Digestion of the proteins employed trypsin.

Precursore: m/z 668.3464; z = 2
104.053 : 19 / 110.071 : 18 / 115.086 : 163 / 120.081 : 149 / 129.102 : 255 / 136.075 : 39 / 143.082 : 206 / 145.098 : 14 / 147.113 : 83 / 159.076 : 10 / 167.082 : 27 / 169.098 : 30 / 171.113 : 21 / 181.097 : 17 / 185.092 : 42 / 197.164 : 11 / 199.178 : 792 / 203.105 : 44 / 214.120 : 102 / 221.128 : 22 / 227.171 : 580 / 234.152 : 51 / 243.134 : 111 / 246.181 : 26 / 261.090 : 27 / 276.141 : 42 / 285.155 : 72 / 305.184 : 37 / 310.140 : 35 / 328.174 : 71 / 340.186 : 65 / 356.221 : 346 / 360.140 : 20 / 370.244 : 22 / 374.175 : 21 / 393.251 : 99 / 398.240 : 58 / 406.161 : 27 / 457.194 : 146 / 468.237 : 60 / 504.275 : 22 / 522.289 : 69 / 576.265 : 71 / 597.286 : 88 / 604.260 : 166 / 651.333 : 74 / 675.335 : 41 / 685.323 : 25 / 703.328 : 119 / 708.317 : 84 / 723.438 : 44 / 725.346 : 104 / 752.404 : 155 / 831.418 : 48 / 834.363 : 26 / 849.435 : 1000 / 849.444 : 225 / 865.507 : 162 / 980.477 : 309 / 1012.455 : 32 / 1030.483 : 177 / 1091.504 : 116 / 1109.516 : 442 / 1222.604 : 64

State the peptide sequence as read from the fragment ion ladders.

The neutral mass calculated from the precursor m/z 668.3464 and charge 2+ is 1334.678 Da.

Beginning at water plus a proton (19.018), read the y ions from the C-terminus:
y1 147.113: +128.095 = K
y2 246.181: +99.068 = V
y3 393.251: +147.070 = F
y4 522.289: +129.038 = E
y5 651.333: +129.044 = E
y7 849.435: +198.102 = possibly P + T (order not shown)
y8 980.477: +131.042 = M
y9 1109.516: +129.039 = E
y10 1222.604: +113.088 = L/I
From the final y ion to the whole peptide (MH+): 113.08 = L/I

Putting the steps together: LLEM<gap 198.102>EEFVK. This is not a full sequence. Mass does not tell L from I, so L stands for either.

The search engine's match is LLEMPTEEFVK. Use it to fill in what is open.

198.102: PT, 198.100 by calculation
Peptide mass: 1334.679 Da (calculated).

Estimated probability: 99%
Fragment ions: 104.053: imm(M) | 120.081: imm(F) | 129.102: y1-H2O | 147.113: y1 | 199.178: a2 | 243.134: LE internal | 246.181: y2 | 261.090: EM internal | 356.221: b3 | 360.140: TEE internal | 374.175: LEM internal | 393.251: y3 | 406.161: EEF internal | 457.194: PTEE internal | 504.275: y4-H2O | 522.289: y4 | 604.260: PTEEF internal | 651.333: y5 | 703.328: PTEEFV internal | 831.418: y7-H2O | 849.435: y7 | 980.477: y8 | 1091.504: y9-H2O | 1109.516: y9 | 1222.604: y10